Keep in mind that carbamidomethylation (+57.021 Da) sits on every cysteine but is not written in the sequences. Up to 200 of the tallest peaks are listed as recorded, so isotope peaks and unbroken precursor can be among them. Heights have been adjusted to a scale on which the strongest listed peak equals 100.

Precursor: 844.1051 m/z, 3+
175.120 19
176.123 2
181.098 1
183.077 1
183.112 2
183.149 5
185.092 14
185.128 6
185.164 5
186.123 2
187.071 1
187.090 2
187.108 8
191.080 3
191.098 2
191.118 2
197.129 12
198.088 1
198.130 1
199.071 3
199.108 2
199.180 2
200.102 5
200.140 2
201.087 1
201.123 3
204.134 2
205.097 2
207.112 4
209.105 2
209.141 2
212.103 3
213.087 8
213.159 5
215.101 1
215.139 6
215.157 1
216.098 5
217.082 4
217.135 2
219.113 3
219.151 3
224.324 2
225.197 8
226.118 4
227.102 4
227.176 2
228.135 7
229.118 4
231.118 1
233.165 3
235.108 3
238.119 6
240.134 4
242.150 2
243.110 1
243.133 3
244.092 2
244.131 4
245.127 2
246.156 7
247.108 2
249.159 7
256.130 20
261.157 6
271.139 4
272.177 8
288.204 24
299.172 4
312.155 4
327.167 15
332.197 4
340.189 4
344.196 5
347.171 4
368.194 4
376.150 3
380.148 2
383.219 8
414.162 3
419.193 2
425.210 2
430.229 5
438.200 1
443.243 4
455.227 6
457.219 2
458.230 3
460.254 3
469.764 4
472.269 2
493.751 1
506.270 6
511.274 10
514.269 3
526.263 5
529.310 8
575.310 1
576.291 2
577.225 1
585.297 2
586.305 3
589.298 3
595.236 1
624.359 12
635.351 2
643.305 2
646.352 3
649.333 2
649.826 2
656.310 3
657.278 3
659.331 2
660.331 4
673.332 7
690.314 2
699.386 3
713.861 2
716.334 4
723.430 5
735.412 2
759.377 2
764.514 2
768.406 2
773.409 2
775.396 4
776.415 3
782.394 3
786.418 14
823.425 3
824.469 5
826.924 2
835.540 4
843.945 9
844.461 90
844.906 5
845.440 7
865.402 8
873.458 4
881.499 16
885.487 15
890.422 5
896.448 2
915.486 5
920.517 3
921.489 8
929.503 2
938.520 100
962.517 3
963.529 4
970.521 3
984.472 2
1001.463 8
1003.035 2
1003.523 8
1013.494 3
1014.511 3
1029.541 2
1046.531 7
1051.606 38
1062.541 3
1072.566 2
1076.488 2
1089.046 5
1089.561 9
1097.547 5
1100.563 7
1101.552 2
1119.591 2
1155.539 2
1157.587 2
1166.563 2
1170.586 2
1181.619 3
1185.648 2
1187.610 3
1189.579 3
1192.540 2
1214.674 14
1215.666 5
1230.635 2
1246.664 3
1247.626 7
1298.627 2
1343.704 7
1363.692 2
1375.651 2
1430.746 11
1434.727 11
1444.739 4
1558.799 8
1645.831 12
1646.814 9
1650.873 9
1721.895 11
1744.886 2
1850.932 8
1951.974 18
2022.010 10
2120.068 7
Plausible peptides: {"SPAAQAFLVSGASEYLGGTVLQHAR": "confident, 98%"}
PTMs: none; Molecular formula: C112H176N32O35; Bond coverage: 23 of 24; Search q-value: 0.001; Source protein: Demethylspheroidene O-methyltransferase (crtF1, A0ABY3YU44); Measured neutral mass: 2529.293 Da
Fragment ions:
175.120: y1
176.123: y1 iso1
183.112: internal-TV-H2O
185.092: b2
185.164: internal-LV-CO
187.108: internal-VS
191.118: internal-AF-CO
198.088: internal-SGA-H2O
199.071: internal-SE-H2O
200.102: internal-AQ
201.123: internal-TV
209.105: internal-HA
213.159: internal-LV
216.098: internal-SGA
217.082: internal-SE
219.113: internal-AF
226.118: internal-VSG-H2O
228.135: a3
238.119: b3-H2O
240.134: internal-PAA
242.150: internal-LQ
244.131: internal-VSG
246.156: y2
256.130: b3
271.139: internal-AAQ
299.172: a4
327.167: b4
332.197: internal-AFL
347.171: internal-QAF
368.194: internal-PAAQ
380.148: internal-SEY
383.219: y3
438.200: b5-NH3
455.227: b5
460.254: internal-QAFL
469.764: y9++
511.274: y4
526.263: b6
624.359: y5
656.310: b7-NH3
673.332: b7
723.430: y6
768.406: b8-H2O
786.418: b8
823.425: y16++
824.469: y7
881.499: y8
885.487: b9
920.517: y9-H2O
921.489: y9-NH3
929.503: y18++
938.520: y9
1003.035: y19++
1029.541: b11
1051.606: y10
1170.586: b13-NH3
1187.610: b13
1214.674: y11
1343.704: y12
1430.746: y13
1558.799: y15
1645.831: y16
1744.886: y17

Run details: Taxonomy: Streptomyces rimosus subsp. rimosus. Sample conditions: material: cells. Peptides were produced with trypsin as the protease. Instrument for these spectra: Q Exactive HF. Multiply charged fragments may be listed at their singly charged m/z, since the data were charge-deconvoluted.